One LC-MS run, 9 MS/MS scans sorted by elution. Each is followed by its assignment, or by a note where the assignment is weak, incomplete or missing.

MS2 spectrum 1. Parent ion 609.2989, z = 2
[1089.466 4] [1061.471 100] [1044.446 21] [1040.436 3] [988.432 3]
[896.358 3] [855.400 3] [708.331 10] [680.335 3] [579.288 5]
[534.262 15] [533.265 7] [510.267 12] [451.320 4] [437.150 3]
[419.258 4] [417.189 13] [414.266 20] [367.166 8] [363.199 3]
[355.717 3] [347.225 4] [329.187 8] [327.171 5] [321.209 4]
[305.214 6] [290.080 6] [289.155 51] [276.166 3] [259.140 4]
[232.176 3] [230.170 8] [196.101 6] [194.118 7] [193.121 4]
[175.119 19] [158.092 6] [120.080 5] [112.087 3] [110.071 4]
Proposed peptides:
1. [TMTpro]-NFC[Carbamidomethyl]ESTR, 0.55
Peak identities: 112.087 imm(R-NH3), 120.080 imm(F), 158.092 y1-NH3, 175.119 y1, 259.140 y2-NH3, 276.166 y2, 305.214 intact tag, 363.199 y3, 419.258 b1, 855.400 b4

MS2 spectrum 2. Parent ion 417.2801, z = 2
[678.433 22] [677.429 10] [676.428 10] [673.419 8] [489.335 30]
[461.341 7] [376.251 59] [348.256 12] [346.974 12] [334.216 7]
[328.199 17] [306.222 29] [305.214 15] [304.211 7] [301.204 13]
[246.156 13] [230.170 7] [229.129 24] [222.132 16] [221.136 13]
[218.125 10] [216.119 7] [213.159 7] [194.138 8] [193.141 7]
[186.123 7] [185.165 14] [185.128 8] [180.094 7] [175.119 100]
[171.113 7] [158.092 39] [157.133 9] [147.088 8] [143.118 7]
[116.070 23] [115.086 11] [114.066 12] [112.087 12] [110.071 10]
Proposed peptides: unassigned

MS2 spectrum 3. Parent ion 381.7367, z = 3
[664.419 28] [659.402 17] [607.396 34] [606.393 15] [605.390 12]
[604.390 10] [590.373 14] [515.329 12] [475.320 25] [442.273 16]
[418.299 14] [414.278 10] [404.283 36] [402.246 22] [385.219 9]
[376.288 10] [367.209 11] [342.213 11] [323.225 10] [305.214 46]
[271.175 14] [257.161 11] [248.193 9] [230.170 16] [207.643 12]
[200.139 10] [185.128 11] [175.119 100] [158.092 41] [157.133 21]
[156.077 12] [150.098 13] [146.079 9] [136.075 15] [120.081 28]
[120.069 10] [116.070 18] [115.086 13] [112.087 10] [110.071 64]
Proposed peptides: unassigned

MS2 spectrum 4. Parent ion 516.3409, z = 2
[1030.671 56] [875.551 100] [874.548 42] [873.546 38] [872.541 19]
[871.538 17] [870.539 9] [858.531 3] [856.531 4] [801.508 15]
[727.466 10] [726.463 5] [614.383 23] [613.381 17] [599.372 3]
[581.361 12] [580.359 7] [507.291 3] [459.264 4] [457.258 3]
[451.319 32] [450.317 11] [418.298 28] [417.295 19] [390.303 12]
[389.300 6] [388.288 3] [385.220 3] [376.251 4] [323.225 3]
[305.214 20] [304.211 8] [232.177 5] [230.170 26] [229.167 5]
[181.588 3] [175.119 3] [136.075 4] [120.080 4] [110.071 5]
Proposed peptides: no reliable match

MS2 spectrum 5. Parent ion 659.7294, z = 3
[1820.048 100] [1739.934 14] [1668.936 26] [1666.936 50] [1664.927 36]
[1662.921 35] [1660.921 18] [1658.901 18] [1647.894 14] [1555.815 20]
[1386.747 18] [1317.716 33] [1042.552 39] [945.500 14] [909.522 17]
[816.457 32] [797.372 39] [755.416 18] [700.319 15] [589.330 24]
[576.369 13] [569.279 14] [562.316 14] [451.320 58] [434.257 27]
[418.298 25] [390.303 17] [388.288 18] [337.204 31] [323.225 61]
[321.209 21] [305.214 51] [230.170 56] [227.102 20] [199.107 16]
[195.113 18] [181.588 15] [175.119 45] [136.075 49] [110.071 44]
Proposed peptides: no reliable match

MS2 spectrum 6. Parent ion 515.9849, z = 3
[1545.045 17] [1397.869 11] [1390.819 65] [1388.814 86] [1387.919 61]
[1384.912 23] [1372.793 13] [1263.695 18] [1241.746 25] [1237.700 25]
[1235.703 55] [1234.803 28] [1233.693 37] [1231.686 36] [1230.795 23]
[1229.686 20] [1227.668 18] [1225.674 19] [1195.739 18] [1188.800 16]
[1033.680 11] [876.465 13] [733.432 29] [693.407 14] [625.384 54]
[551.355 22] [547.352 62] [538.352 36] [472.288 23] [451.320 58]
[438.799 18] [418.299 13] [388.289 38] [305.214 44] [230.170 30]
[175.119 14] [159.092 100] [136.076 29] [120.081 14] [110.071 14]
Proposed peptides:
1. [TMTpro]-K[TMTpro]RPQVYF, 0.45
Peak identities: 120.081 imm(F), 136.076 imm(Y), 305.214 intact tag, 438.799 b2-NH3++, 551.355 b4-NH3++

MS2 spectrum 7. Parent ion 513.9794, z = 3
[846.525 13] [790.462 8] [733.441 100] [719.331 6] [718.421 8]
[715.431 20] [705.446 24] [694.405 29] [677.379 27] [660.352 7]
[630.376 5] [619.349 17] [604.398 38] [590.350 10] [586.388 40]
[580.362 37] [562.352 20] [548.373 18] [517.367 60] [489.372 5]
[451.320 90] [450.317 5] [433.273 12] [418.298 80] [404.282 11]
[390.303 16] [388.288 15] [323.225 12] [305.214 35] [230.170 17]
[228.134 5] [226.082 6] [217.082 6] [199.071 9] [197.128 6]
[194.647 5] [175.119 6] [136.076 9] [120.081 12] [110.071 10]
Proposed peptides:
1. [TMTpro]-LVSELNEK[TMTpro], 0.98
Peak identities: 199.071 SE-H2O internal, 217.082 SE internal, 228.134 LN internal, 305.214 intact tag, 390.303 a1, 418.298 b1, 451.320 y1, 489.372 a2, 517.367 b2, 562.352 y2-H2O, 580.362 y2, 586.388 b3-H2O, 604.398 b3, 677.379 y3-NH3, 694.405 y3, 705.446 a4, 715.431 b4-H2O, 733.441 b4, 790.462 y4-NH3, 846.525 b5

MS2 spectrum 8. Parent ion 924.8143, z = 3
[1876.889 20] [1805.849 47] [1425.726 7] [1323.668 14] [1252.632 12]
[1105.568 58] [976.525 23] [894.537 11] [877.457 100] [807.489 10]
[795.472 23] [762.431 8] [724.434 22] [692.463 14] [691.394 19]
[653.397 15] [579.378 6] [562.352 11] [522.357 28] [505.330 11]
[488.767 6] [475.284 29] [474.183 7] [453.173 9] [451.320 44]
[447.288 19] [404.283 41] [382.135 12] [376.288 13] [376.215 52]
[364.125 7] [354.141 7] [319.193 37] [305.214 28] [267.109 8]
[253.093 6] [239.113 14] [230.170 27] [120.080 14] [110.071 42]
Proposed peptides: none found

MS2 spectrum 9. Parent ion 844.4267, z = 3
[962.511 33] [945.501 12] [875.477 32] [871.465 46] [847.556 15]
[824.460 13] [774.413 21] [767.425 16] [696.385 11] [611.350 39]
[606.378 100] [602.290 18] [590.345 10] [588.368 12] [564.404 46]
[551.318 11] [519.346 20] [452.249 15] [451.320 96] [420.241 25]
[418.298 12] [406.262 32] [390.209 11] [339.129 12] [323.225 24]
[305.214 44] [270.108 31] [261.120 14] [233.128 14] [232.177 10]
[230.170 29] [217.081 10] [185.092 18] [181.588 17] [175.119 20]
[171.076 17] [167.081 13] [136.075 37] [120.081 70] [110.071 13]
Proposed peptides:
1. [TMTpro]-TLSPGDSFSTFDTPYC[Carbamidomethyl]K[TMTpro], 0.98
Peak identities: 120.081 imm(F), 136.075 imm(Y), 167.081 SP-H2O internal, 185.092 SP internal, 217.081 DT internal, 270.108 PGD internal, 305.214 intact tag, 406.262 b1, 451.320 y1, 519.346 b2, 588.368 b3-H2O, 606.378 b3, 611.350 y2, 774.413 y3, 871.465 y4, 875.477 b6, 962.511 b7

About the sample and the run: The sample originates from Mus musculus. Experimental condition: material: chondrocytes; extract: total protein (unenriched); fraction: 06. The peptides result from digestion with trypsin. Data acquired on Orbitrap Fusion Lumos.